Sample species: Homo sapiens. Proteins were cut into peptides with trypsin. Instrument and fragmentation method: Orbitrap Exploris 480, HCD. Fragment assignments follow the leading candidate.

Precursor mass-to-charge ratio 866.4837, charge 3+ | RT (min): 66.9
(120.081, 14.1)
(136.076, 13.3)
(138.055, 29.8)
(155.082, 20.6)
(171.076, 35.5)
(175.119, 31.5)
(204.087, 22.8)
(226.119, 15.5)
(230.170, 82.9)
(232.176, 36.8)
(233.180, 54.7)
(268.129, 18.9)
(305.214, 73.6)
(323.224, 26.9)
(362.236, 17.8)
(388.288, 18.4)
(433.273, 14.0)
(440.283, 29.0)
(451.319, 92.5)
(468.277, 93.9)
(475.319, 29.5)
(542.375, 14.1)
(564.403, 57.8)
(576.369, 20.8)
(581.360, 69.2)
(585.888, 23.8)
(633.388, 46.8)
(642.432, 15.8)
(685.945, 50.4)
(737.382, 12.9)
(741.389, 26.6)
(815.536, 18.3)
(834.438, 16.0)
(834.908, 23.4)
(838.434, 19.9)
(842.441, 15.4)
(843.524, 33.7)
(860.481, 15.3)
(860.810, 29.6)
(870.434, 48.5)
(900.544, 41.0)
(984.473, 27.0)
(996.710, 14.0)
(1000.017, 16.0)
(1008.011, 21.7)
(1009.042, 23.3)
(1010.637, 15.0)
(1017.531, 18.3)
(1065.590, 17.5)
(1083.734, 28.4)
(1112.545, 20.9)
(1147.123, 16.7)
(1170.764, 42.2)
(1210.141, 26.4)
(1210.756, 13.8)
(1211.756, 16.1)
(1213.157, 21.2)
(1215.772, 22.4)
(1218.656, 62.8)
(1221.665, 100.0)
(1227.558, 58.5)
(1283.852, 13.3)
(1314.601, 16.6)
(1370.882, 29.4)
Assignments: y1 (451.319); y2 (564.403); y3 (996.710); y4 (1083.734); y4 2+ (542.375); y5 (1170.764); y5 2+ (585.888); y6 (1283.852); y6 2+ (642.432); y7 (1370.882); y7 2+ (685.945); y12 2+ (1009.042); y13 2+ (1065.590); b1 (468.277); b2 (581.360); b3 (741.389); b4 (870.434); b5 (984.473); b6 (1112.545); b7 (1227.558); b8 (1314.601); b12 2+ (1017.531); a1 (440.283); a4 (842.441); parent-H2O 3+ (860.481); parent-NH3 3+ (860.810); immonium Y (136.076); cleaved tag (305.214)
Match: (+304.21)-YIC(+57.02)ENQDSISSK(+304.21)LK(+304.21)
Certainty: secure
Modified residues: a TMTpro tag on the N-terminus, carbamidomethylation on C3, a TMTpro tag on K12 and a TMTpro tag on K14
Formula: C95[13C]21H192N22[15N]6O35S
Theoretical neutral mass: 2596.4352 Da
Source protein: Albumin (ALB, P02768)
Location: 287-300
Organism: Homo sapiens
Precursor neutral mass: 2596.429 Da